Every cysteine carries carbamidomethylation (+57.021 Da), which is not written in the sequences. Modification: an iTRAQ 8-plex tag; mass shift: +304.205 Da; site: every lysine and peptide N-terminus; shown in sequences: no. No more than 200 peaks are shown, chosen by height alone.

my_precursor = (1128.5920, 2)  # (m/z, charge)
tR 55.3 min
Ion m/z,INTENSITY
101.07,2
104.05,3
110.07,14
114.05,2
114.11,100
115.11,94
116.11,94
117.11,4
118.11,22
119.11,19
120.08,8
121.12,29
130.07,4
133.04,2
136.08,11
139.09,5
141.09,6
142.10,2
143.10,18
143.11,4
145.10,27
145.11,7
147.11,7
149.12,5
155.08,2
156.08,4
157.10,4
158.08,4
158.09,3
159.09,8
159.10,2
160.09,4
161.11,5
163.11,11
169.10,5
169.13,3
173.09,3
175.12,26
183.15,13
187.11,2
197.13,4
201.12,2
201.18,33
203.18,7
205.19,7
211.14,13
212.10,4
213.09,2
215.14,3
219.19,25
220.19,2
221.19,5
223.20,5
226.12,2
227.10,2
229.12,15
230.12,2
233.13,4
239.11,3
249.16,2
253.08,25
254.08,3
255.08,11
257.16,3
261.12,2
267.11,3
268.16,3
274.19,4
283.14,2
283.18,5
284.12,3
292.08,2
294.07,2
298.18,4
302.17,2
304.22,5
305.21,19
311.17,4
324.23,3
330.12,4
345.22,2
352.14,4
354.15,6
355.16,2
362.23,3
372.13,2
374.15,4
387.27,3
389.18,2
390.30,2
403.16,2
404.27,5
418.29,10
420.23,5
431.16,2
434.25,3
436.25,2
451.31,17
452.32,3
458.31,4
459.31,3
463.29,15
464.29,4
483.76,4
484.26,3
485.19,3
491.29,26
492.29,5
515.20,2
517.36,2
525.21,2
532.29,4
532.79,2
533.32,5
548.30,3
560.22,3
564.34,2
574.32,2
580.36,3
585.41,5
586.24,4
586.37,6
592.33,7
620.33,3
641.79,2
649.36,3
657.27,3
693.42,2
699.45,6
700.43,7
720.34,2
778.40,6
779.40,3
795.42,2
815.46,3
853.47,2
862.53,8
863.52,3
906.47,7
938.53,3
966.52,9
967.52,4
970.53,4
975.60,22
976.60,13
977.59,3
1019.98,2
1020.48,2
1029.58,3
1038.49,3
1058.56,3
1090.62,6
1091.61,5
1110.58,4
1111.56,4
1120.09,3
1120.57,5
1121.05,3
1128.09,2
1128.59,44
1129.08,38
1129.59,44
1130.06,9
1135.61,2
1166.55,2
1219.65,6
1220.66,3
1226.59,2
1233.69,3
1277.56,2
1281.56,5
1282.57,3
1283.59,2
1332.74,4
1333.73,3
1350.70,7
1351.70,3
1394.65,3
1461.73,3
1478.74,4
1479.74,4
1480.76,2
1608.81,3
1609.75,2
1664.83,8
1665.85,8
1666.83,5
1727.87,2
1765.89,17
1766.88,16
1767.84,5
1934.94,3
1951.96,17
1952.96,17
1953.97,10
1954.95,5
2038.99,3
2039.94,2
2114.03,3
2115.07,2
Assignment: WTGEQMEDLYLQAIVR
Posterior probability: 99%
Formula: C94[13C]7H158N25[15N]O30S; Theoretical neutral mass: 2255.1563 Da; Mass error: +5.8 ppm; Bonds covered: 15 of 15; Protein match: Putative m7GpppX diphosphatase isoform X1 (C7M84_008200, A0A3R7MDD4); Location: 3-18; Stretches of unproven order: none
What each peak is: 175.12 is y1 +R, 274.19 is y2 +V, 387.27 is y3 +I, 458.31 is y4 +A, 586.37 is y5 +Q, 699.45 is y6 +L, 862.53 is y7 +Y, 975.60 is y8 +L, 1090.62 is y9 +D, 1219.65 is y10 +E, 1350.70 is y11 +M, 1478.74 is y12 +Q, 1664.83 is y14 +GE, 1765.89 is y15 +T, 491.29 is b1 +W, 592.33 is b2 +T, 649.36 is b3 +G, 778.40 is b4 +E, 906.47 is b5 +Q, 1166.55 is b7 +ME, 1281.56 is b8 +D, 1394.65 is b9 +L, 158.09 is y1-NH3, 257.16 is y2-NH3, 1461.73 is y12-NH3, 574.32 is b2-H2O, 463.29 is a1, 564.34 is a2, 1120.09 is precursor-NH3²⁺, 101.07 is imm(Q), 104.05 is imm(M), 136.08 is imm(Y), 159.09 is imm(W), 305.21 is cleaved tag, 114.11 is reporter ion, 115.11 is reporter ion, 116.11 is reporter ion, 117.11 is reporter ion, 118.11 is reporter ion, 119.11 is reporter ion, 121.12 is reporter ion, 464.29 is a1 isotope, 492.29 is b1 isotope, 779.40 is b4 isotope, 976.60 is y8 isotope, 1220.66 is y10 isotope, 1282.57 is b8 isotope, 1351.70 is y11 isotope, 1479.74 is y12 isotope, 1480.76 is y12 2nd isotope, 1766.88 is y15 isotope

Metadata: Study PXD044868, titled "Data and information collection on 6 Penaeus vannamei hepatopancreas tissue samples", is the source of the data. The sample was obtained from Penaeus vannamei. Digestion enzyme: trypsin. Data were collected on Q Exactive HF.